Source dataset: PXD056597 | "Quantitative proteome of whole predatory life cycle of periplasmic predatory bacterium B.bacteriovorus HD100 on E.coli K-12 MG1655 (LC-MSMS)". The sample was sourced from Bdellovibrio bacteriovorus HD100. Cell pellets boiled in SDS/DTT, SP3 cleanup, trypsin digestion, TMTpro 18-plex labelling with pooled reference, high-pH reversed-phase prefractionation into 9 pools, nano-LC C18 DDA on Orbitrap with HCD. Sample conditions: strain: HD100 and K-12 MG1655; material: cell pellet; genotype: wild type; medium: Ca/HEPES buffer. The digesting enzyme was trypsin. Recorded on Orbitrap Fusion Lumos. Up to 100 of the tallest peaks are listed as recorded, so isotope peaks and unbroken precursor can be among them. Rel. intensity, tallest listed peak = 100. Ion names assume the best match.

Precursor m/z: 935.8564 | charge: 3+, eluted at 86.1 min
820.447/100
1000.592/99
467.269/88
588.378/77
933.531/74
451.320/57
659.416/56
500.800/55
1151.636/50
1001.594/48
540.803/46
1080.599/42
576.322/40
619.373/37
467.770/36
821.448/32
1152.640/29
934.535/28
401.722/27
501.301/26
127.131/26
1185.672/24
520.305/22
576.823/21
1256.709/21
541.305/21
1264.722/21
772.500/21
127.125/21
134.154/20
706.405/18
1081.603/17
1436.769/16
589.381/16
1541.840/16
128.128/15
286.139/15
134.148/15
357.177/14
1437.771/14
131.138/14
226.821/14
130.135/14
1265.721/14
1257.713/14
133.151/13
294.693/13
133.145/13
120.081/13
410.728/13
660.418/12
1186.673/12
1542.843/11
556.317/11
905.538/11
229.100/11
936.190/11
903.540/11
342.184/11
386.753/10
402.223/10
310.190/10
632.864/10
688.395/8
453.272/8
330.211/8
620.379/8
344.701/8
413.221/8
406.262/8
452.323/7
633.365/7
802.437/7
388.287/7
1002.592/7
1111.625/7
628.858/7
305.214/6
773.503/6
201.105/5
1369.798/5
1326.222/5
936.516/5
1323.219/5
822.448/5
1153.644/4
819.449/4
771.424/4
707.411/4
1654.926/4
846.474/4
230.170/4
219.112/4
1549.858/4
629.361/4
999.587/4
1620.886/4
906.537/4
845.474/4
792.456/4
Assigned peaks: 820.447 b5, 1000.592 y6, 588.378 y2, 933.531 b6, 451.320 y1, 659.416 y3, 500.800 y6^2, 1151.636 b8, 1001.594 y6 M+1, 1080.599 b7, 619.373 b3, 821.448 b5 M+1, 1152.640 b8 M+1, 934.535 b6 M+1, 501.301 y6^2 M+1, 127.131 reporter ion, 1185.672 y8, 520.305 b2, 1256.709 y9, 1264.722 b9, 772.500 y4, 127.125 reporter ion, 134.154 reporter ion, 706.405 b4, 1081.603 b7 M+1, 1436.769 b11, 589.381 y2 M+1, 1541.840 y12, 128.128 reporter ion, 286.139 internal IGD, 134.148 reporter ion, 357.177 internal AIGD, 1437.771 b11 M+1, 131.138 reporter ion, 130.135 reporter ion, 1265.721 b9 M+1, 1257.713 y9 M+1, 133.151 reporter ion, 294.693 y2^2, 133.145 reporter ion, 120.081 imm F, 660.418 y3 M+1, 1186.673 y8 M+1, 1542.843 y12 M+1, 556.317 y7-NH3^2, 905.538 a6, 229.100 internal PM, 903.540 y5, 342.184 internal PML, 386.753 y4^2, 688.395 b4-H2O, 330.211 y3^2, 620.379 b3 M+1, 413.221 internal PMLA, 406.262 b1, 452.323 y1 M+1, 802.437 b5-H2O, 1002.592 y6 M+2, 1111.625 y7-NH3, 628.858 y9^2, 305.214 whole tag, 773.503 y4 M+1, 201.105 internal PM-CO, 1369.798 y10, 822.448 b5 M+2, 1153.644 b8 M+2, 819.449 y13-NH3^2, 771.424 y12^2, 707.411 b4 M+1, 1654.926 y13, 219.112 internal FA, 1549.858 b12, 629.361 y9^2 M+1, 1620.886 b13, 906.537 a6 M+1, 792.456 a5
Interpretation: [+304.2071]-TNVSNIFAIGDIAGQPMLAHK[+304.2071]
Chance of being right: 0.99
Mods: a TMTpro tag on the N-terminus and a TMTpro tag on K21
Mass error: -1.1 ppm
Matched intensity: 79%
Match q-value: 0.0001
Source protein: Dihydrolipoyl dehydrogenase (pdhD, Q6MPR7)
Precursor neutral mass: 2804.547 Da